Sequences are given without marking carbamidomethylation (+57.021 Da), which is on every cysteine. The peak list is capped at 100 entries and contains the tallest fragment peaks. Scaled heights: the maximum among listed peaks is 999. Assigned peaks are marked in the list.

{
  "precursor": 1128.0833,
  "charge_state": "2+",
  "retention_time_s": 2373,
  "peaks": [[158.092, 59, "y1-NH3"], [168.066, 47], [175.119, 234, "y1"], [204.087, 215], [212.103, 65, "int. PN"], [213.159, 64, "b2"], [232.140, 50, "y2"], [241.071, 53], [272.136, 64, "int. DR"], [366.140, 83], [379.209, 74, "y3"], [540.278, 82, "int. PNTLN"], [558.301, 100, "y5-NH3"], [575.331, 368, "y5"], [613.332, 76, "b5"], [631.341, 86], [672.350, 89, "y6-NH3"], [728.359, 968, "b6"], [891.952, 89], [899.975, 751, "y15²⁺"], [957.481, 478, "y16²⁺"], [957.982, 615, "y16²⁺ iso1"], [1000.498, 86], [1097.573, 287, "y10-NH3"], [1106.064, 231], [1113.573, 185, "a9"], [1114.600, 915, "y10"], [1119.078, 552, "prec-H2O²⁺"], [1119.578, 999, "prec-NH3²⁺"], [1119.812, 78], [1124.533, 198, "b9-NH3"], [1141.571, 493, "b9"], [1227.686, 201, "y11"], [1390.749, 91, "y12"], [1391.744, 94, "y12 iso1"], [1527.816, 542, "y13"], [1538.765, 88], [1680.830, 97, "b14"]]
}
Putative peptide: VIEDRDHYIPNTLNPVFGR, probability 0.99
Modified residues: none | Formula: C101H155N29O30 | Theoretical neutral mass: 2254.1495 Da | Explained intensity: 89% | Taxon: Mus musculus | Stretches of unproven order: V1-I2, P10-N14, P15-V16

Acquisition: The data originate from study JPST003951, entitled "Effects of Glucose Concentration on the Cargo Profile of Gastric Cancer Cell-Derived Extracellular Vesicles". This one is from Mus musculus. Sample details: strain: GAN-KP gastric cancer cells; material: extracellular vesicles from conditioned medium. Digestion: trypsin. Data acquired on Q Exactive.